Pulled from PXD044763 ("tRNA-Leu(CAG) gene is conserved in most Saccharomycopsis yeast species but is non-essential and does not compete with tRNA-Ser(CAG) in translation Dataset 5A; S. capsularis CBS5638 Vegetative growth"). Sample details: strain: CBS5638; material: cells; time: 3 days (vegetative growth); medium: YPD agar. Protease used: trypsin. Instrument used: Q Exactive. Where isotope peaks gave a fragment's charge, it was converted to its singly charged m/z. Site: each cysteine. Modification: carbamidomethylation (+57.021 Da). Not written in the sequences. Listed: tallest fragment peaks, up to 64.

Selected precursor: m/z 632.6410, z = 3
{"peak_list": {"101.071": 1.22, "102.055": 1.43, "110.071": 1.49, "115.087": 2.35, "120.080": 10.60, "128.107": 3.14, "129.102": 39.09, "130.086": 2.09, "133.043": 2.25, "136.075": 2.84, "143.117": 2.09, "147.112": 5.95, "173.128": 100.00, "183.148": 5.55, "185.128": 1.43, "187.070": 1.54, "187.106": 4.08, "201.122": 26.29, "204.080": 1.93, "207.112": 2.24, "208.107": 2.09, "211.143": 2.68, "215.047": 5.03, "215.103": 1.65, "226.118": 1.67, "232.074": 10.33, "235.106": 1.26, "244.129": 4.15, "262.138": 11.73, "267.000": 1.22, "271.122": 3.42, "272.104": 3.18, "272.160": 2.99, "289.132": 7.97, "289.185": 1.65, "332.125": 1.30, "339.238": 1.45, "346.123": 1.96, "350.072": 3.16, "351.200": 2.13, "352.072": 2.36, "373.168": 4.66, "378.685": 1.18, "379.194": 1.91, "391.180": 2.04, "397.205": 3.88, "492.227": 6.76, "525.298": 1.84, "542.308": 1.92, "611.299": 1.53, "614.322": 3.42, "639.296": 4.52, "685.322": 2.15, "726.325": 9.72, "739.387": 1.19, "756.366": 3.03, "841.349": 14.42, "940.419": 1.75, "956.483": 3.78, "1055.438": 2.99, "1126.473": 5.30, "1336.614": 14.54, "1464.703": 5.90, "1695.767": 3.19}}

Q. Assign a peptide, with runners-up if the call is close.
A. SLGCKPIADIDSFTEDK, near certain

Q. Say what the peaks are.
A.
- y1 +K, 147.11
- y2 +D, 262.14
- y3 +E, 391.18
- y4 +T, 492.23
- y5 +F, 639.30
- y6 +S, 726.33
- y7 +D, 841.35
- y15, 1695.77
- b2 +SL, 201.12
- y1-H2O, 129.10
- y1-NH3, 130.09
- y2-H2O, 244.13
- y3-H2O, 373.17
- a2, 173.13
- internal-PI-CO, 183.15
- internal-IA, 185.13
- internal-AD, 187.07
- internal-SF-CO, 207.11
- internal-PI, 211.14
- internal-SF, 235.11
- internal-CK, 289.13
- internal-KPI, 339.24
- internal-TED, 346.12
- internal-PIAD, 397.21
- E immonium, 102.06
- F immonium, 120.08
- C(cam) immonium, 133.04

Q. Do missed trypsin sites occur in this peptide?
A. It has none.